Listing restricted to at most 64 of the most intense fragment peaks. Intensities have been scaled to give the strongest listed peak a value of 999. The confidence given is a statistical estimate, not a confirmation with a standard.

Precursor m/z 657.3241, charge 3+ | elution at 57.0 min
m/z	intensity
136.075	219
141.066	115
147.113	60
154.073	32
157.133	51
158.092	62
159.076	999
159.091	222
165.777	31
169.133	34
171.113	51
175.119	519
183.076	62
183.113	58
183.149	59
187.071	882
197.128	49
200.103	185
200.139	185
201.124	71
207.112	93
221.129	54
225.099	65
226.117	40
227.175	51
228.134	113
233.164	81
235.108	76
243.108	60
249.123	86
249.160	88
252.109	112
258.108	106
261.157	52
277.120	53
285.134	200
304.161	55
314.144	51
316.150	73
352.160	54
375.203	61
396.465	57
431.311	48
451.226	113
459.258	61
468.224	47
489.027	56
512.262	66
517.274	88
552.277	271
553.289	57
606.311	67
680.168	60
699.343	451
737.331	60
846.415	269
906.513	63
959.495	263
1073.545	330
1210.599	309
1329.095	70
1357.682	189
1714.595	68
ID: DAAQNLFHNLFFTFER
Conf.: confident, 99%
Modifications: none
Calculated mass: 1968.9482 Da
Bonds covered: 12 of 15
Precursor neutral mass: 1968.950 Da
Annotated peaks: 175.12 (y1) | 304.16 (y2) | 451.23 (y3) | 226.12 (y3 2+) | 552.28 (y4) | 699.34 (y5) | 846.42 (y6) | 959.50 (y7) | 1073.55 (y8) | 1210.60 (y9) | 1357.68 (y10) | 187.07 (b2) | 258.11 (b3) | 158.09 (y1-NH3) | 159.08 (a2) | 200.10 (AQ internal) | 200.14 (NL-CO internal) | 221.13 (FT-CO internal) | 228.13 (NL internal) | 243.11 (QN internal) | 249.12 (FT internal) | 252.11 (HN internal) | 277.12 (FE internal) | 285.13 (FH internal) | 314.14 (AQN internal) | 375.20 (NLF internal) | 512.26 (NLFH internal)

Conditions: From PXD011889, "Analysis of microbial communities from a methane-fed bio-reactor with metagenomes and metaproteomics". Sample conditions: organism: bioreactor microbial community (Methylocystis, Pseudoxanthomonas, Meiothermus); treatment: methane with selenate as electron acceptor. The digestion used trypsin. Instrument and fragmentation method: Q Exactive Plus, HCD.